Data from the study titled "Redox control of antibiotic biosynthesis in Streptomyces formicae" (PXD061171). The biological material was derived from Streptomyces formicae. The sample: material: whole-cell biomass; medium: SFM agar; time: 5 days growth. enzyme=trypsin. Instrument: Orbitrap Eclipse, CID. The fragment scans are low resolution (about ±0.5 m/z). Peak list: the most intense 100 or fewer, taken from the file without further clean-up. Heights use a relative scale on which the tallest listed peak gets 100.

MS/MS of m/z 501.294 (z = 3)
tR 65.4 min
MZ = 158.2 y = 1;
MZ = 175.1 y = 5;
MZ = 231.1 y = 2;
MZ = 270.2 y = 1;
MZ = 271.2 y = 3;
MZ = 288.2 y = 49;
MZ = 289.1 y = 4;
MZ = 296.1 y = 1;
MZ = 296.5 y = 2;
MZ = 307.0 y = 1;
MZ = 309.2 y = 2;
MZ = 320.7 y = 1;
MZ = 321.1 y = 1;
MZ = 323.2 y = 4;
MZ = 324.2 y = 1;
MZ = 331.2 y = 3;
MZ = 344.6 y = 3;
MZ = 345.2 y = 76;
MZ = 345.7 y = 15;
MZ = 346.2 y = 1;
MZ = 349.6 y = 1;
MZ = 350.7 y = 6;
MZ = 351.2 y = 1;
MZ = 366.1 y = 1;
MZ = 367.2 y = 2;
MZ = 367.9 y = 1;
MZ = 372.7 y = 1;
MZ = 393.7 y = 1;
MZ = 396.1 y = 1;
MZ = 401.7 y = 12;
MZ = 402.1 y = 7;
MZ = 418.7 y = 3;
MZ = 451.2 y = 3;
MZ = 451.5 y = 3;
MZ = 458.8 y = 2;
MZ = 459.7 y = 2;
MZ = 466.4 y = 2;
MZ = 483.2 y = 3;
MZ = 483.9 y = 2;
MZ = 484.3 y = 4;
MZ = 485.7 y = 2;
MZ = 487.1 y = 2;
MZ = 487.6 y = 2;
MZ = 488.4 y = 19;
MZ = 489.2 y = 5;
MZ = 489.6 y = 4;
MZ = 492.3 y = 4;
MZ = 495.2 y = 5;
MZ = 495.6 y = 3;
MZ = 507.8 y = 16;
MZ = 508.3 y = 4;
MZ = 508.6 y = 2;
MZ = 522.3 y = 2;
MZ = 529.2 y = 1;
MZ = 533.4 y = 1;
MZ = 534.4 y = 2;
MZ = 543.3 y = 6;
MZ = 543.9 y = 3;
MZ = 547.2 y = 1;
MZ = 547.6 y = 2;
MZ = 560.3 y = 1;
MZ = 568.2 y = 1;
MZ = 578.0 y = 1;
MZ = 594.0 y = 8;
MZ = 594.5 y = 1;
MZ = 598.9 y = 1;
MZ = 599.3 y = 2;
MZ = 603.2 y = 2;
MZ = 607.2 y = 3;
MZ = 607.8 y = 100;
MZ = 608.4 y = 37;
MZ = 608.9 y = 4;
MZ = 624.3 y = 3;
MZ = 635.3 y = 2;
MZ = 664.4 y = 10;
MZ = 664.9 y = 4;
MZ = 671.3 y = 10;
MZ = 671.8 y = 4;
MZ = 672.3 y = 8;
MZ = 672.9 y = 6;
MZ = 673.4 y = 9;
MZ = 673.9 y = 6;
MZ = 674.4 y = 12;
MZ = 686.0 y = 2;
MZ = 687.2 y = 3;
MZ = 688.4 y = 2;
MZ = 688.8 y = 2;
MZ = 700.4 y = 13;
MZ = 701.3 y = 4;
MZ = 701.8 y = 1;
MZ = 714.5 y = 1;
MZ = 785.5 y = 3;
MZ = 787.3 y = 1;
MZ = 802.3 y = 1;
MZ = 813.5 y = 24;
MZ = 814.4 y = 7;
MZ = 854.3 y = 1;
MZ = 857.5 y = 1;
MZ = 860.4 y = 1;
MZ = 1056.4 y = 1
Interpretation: [+304.2071]-RLDLPDAELR (confidence 0.99)
Mods: a TMTpro tag on the N-terminus
Molecular formula: C59[13C]7H113N17[15N]2O20
Calculated monoisotopic mass: 1500.8585 Da
Explained intensity: 59%
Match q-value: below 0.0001
Protein match: Transcriptional regulator, TetR family (KY5_4515, A0A291QDJ6)
Observed mass: 1500.860 Da
Labelled peaks: 175.1 (y1), 288.2 (y2), 488.4 (y4), 700.4 (y6), 350.7 (y6 2+), 813.5 (y7), 345.2 (b3 2+), 401.7 (b4 2+), 507.8 (b6 2+), 543.3 (b7 2+), 607.8 (b8 2+), 664.4 (b9 2+), 271.2 (y2-NH3), 671.3 (b3-H2O), 785.5 (b4-NH3), 489.2 (y4 iso1), 701.3 (y6 iso1), 814.4 (y7 iso1)